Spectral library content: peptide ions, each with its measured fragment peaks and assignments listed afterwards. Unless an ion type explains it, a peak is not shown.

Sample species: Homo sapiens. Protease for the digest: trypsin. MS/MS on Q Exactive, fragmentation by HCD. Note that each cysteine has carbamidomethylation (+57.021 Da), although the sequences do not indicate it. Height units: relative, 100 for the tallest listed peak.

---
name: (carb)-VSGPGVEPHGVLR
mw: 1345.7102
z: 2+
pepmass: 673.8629
m_z: [143.081, 155.081, 175.119, 212.103, 230.113, 254.150, 269.124, 287.135, 288.203, 299.135, 311.172, 383.192, 444.292, 530.798, 559.309, 581.352, 593.821, 602.825, 664.854, 678.404, 789.435, 807.446, 906.514, 963.537, 1060.588, 1117.612, 1204.644]
int: [19, 7, 18, 11, 7, 8, 13, 5, 10, 12, 5, 13, 11, 79, 39, 5, 7, 49, 7, 100, 5, 61, 18, 16, 27, 10, 19]
assignment: ["b1", "int GP", "y1", "b2-H2O", "b2", "int PGV", "b3-H2O", "b3", "y2", "int SGPG", "int GPGV", "int PGVE", "y4", "y10 2+", "y11 2+", "y5", "y12-H2O 2+", "y12 2+", "precursor-H2O 2+", "y6", "y7-H2O", "y7", "y8", "y9", "y10", "y11", "y12"]
Confidence: 85%